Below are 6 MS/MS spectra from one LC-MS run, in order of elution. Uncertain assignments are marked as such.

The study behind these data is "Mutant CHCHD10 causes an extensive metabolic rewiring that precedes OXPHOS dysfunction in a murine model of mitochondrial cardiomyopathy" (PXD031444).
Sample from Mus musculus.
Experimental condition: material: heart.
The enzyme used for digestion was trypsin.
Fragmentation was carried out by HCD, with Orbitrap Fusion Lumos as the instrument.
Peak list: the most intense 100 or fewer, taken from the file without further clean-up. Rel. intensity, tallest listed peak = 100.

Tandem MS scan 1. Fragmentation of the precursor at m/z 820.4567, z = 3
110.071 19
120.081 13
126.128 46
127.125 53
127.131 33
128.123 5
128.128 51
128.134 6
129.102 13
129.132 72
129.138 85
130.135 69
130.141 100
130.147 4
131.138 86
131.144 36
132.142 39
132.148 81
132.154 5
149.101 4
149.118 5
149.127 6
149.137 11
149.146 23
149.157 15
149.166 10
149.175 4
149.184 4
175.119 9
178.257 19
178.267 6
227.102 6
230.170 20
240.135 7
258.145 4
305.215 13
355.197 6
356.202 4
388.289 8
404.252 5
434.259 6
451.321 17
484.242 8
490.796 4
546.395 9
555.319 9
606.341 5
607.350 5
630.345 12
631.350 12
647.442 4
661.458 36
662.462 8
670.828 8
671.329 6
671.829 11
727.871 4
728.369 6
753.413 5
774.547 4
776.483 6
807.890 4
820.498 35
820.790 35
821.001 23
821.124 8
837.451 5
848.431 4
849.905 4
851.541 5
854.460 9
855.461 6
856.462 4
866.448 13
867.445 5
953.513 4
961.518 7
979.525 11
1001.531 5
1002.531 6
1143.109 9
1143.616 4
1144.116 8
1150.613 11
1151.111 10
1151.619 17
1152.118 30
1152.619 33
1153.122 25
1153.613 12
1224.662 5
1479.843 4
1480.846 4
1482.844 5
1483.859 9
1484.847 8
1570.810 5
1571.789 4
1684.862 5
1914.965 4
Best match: K(tmtpro)LTELSMQDEELMK(tmtpro)R
Match confidence: 0.90
Peak identities:
reporter ion 126.13
reporter ion 127.13
reporter ion 127.13
reporter ion 128.12
reporter ion 128.13
reporter ion 128.13
reporter ion 129.13
reporter ion 129.14
reporter ion 130.14
reporter ion 130.14
reporter ion 130.15
reporter ion 131.14
reporter ion 131.14
reporter ion 132.14
reporter ion 132.15
reporter ion 132.15
y1 175.12
intact tag 305.22
y5^2 490.80
b2 546.40
y6^2 555.32
b3 647.44
b4 776.48
y4 851.54
b14^2 1143.11
b14^2 13C 1143.62
b14^2 13C2 1144.12
y7 1224.66
y10 1570.81

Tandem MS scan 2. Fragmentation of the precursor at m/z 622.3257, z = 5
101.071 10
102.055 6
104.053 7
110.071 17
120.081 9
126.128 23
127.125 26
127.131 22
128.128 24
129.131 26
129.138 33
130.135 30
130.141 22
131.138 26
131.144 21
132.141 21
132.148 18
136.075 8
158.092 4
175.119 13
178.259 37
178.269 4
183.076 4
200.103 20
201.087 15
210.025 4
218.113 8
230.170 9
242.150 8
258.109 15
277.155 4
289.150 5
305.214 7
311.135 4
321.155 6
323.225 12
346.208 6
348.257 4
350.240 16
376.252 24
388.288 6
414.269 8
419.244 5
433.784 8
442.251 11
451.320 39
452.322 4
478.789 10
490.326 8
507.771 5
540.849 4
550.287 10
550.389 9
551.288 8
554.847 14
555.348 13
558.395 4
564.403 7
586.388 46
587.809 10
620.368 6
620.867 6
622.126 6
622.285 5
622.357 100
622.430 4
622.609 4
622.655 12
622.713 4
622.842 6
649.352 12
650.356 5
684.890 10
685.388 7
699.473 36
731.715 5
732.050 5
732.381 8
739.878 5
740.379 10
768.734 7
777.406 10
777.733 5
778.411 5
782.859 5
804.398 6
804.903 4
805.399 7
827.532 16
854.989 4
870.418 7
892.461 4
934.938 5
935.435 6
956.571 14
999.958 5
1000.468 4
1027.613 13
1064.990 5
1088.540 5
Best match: (tmtpro)-EK(tmtpro)LEMEMEAARHEHQVMLMR with an M+1 precursor
Match confidence: 0.99
Peak identities:
Imm-Q 101.07
Imm-E 102.06
Imm-M 104.05
Imm-H 110.07
reporter ion 126.13
reporter ion 127.13
reporter ion 127.13
reporter ion 128.13
reporter ion 129.13
reporter ion 129.14
reporter ion 130.14
reporter ion 130.14
reporter ion 131.14
reporter ion 131.14
reporter ion 132.14
reporter ion 132.15
y1-17 158.09
y1 175.12
intact tag 305.21
y3 419.24
b2^2 433.78
b3^2 490.33
y4 550.29
y4 13C 551.29
b4^2 554.85
b4^2 13C 555.35
b5^2 620.37
b5^2 13C 620.87
parent^5 622.13
y5 649.35
y5 13C 650.36
b6^2 684.89
b6^2 13C 685.39
b13^3 731.72
b13^3 13C 732.05
b13^3 13C2 732.38
y12^2 739.88
y12^2 13C 740.38
y6 777.41
y6 13C 778.41
y13^2 804.40
y13^2 13C 804.90
y13^2 13C2 805.40
y16^2 999.96
y16^2 13C 1000.47

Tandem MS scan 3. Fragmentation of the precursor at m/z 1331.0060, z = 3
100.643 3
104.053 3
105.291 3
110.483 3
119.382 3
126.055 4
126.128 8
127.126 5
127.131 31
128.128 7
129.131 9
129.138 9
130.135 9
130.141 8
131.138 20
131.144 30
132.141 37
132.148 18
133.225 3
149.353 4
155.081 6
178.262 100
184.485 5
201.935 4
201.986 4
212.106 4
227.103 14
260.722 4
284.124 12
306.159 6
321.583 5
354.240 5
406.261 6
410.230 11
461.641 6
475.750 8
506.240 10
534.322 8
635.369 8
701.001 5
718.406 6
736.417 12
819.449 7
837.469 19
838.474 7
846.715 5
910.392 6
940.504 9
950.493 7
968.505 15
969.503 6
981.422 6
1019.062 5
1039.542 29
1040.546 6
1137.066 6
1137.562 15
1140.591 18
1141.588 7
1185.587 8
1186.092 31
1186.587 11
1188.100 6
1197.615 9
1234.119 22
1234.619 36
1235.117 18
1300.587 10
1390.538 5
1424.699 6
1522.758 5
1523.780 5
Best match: (tmtpro)-TQTTTMATGPEVPPPWK(tmtpro)QEGYVASSTEAEMR with an M+2 precursor
Match confidence: 0.99
Peak identities:
Imm-M 104.05
reporter ion 126.13
reporter ion 127.13
reporter ion 127.13
reporter ion 128.13
reporter ion 129.13
reporter ion 129.14
reporter ion 130.14
reporter ion 130.14
reporter ion 131.14
reporter ion 131.14
reporter ion 132.14
reporter ion 132.15
internal GP 155.08
internal PE 227.10
internal GPE 284.12
y2 306.16
b1 406.26
y4 506.24
b2 534.32
b3 635.37
b4-18 718.41
b4 736.42
b5-18 819.45
b5 837.47
b5 13C 838.47
y8 910.39
a6 940.50
b6-18 950.49
b6 968.51
b6 13C 969.50
y9 981.42
b7 1039.54
b7 13C 1040.55
y17^2 1137.07
y17^2 13C 1137.56
b8 1140.59
b8 13C 1141.59
y18^2 1185.59
y18^2 13C 1186.09
y18^2 13C2 1186.59
b9 1197.62
y19^2 1234.12
y19^2 13C 1234.62
y19^2 13C2 1235.12
y12 1300.59

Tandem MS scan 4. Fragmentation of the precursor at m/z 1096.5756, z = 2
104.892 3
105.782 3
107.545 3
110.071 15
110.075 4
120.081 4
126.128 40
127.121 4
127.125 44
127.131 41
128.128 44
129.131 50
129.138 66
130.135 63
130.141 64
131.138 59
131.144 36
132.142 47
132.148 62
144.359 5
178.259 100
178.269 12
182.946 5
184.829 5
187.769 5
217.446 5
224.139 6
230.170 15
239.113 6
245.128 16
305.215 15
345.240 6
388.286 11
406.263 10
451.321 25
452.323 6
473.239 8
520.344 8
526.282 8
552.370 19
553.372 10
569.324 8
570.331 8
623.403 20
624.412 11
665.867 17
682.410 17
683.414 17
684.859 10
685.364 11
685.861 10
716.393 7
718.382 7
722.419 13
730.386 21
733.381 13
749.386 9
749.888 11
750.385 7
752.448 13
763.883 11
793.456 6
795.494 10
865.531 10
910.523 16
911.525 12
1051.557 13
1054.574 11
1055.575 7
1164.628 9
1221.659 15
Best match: (tmtpro)-KSMAASGNLGHTPFLDEL
Match confidence: 0.45
Competing matches: K(tmtpro)SMAASGNLGHTPFLDEL (0.35)
Same sequence; the site is what is uncertain.
Peak identities (best match):
Imm-H 110.07
Imm-F 120.08
reporter ion 126.13
reporter ion 127.12
reporter ion 127.13
reporter ion 127.13
reporter ion 128.13
reporter ion 129.13
reporter ion 129.14
reporter ion 130.14
reporter ion 130.14
reporter ion 131.14
reporter ion 131.14
reporter ion 132.14
reporter ion 132.15
intact tag 305.22
b2 520.34
b4 722.42
b12^2 730.39
y6 733.38
b5 793.46
b8 1051.56
b9 1164.63
b10 1221.66

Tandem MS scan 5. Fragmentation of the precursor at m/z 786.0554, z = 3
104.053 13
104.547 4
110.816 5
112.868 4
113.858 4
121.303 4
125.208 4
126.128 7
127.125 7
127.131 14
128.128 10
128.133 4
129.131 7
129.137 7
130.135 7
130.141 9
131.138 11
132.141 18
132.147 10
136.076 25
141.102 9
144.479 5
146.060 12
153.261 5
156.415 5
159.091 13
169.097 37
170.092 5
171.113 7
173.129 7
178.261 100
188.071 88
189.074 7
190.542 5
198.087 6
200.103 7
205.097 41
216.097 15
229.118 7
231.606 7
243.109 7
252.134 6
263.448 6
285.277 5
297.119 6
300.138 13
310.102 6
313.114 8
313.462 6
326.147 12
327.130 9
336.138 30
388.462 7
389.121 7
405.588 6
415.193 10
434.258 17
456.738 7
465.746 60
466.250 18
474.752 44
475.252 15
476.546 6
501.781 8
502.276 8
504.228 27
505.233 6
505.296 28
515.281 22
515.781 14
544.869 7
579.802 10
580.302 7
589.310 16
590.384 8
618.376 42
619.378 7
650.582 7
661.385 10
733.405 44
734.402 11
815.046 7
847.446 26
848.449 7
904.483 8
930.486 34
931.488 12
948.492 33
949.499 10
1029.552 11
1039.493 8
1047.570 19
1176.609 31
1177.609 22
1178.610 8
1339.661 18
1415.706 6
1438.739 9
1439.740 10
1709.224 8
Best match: (tmtpro)-EALDNTVEYVAQNTPAMW
Match confidence: 0.99
Peak identities:
Imm-M 104.05
reporter ion 126.13
reporter ion 127.13
reporter ion 127.13
reporter ion 128.13
reporter ion 128.13
reporter ion 129.13
reporter ion 129.14
reporter ion 130.14
reporter ion 130.14
reporter ion 131.14
reporter ion 132.14
reporter ion 132.15
Imm-Y 136.08
Imm-W 159.09
y1 205.10
internal PAM 300.14
y2 336.14
internal AQNT 415.19
b1 434.26
y4 504.23
y4 13C 505.23
b2 505.30
a3 590.38
b3 618.38
b3 13C 619.38
b4 733.41
b4 13C 734.40
b5 847.45
b5 13C 848.45
b6-18 930.49
b6-18 13C 931.49
b6 948.49
b6 13C 949.50
b7-18 1029.55
b7 1047.57
b8 1176.61
b8 13C 1177.61
b8 13C2 1178.61
b9 1339.66
b10 1438.74
b10 13C 1439.74

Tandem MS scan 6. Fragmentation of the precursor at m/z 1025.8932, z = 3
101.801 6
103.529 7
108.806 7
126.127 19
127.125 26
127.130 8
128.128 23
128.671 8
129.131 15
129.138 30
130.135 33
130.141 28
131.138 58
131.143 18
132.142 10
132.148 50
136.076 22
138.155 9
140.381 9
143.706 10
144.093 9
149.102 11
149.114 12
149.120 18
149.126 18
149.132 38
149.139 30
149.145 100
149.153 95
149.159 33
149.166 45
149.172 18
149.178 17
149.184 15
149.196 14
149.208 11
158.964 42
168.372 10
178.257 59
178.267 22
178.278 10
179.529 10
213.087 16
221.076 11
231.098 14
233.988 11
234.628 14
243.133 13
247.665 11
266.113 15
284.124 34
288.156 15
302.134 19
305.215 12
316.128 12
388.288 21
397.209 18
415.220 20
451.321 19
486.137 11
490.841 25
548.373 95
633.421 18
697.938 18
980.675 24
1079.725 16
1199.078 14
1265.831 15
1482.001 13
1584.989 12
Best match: ETAIELGYLTAEQFDEWVK(tmtpro)PK(tmtpro)
Match confidence: 0.90
Peak identities:
reporter ion 126.13
reporter ion 127.13
reporter ion 127.13
reporter ion 128.13
reporter ion 129.13
reporter ion 129.14
reporter ion 130.14
reporter ion 130.14
reporter ion 131.14
reporter ion 131.14
reporter ion 132.14
reporter ion 132.15
Imm-Y 136.08
b2-18 213.09
b2 231.10
b3-18 284.12
b3 302.13
intact tag 305.22
b4-18 397.21
b4 415.22
y1 451.32
y3^2 490.84
y2 548.37
y5^2 633.42
y6^2 697.94
y3 980.68
y5 1265.83